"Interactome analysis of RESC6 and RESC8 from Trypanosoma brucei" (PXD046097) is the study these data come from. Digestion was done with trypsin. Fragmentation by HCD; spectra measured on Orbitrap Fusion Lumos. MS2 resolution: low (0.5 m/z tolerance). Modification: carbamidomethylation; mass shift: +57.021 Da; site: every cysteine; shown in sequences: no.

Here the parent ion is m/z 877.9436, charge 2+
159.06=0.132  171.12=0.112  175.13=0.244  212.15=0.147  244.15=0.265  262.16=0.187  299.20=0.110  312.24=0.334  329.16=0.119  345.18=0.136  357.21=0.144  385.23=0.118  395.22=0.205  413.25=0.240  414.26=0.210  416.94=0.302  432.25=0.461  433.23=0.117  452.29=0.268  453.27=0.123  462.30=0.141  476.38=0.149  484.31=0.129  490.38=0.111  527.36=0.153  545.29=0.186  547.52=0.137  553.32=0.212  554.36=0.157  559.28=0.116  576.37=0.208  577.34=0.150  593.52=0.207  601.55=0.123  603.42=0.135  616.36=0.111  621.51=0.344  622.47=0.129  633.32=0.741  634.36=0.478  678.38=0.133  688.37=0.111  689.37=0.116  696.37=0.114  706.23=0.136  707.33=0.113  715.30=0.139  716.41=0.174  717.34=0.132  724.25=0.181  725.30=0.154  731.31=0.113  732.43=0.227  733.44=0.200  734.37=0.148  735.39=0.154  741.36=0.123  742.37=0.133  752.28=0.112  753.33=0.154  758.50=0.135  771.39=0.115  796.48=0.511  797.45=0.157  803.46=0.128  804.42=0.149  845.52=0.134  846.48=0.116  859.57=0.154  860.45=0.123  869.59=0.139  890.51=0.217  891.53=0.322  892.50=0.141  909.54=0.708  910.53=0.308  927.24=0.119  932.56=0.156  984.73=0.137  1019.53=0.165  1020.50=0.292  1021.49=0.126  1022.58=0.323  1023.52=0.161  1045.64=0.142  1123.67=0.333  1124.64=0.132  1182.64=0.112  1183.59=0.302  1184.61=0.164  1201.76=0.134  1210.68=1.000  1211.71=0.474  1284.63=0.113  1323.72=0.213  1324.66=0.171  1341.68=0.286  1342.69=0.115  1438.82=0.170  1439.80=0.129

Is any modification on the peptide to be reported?
No modifications to list.

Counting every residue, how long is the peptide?
Peptide length = 16 residues.

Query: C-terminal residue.
It is arginine (R).

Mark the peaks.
[(175.13, "y1 +R"), (576.37, "y5"), (633.32, "y6 +G"), (796.48, "y7 +Y"), (909.54, "y8 +I"), (1022.58, "y9 +I"), (1123.67, "y10 +T"), (1210.68, "y11 +S"), (1323.72, "y12 +I"), (1438.82, "y13 +D"), (432.25, "b4"), (545.29, "b5 +I"), (733.44, "b7 +ST"), (559.28, "y5-17"), (616.36, "y6-17"), (171.12, "b2-18"), (299.20, "b3-18"), (527.36, "b5-18"), (715.30, "b7-18"), (716.41, "b7-17"), (433.23, "b4 13C"), (797.45, "y7 13C"), (910.53, "y8 13C"), (1023.52, "y9 13C"), (1124.64, "y10 13C"), (1211.71, "y11 13C"), (1324.66, "y12 13C"), (1439.80, "y13 13C")]

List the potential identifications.
STQDISTIIYGGALCR
Conf.: 99%
Close rivals: -

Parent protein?
DNA-directed DNA polymerase (Tb07.5F10.670, Q57UM9), residues 910 to 925.

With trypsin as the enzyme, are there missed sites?
Zero missed sites.

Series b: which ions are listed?
b4, b5 and b7.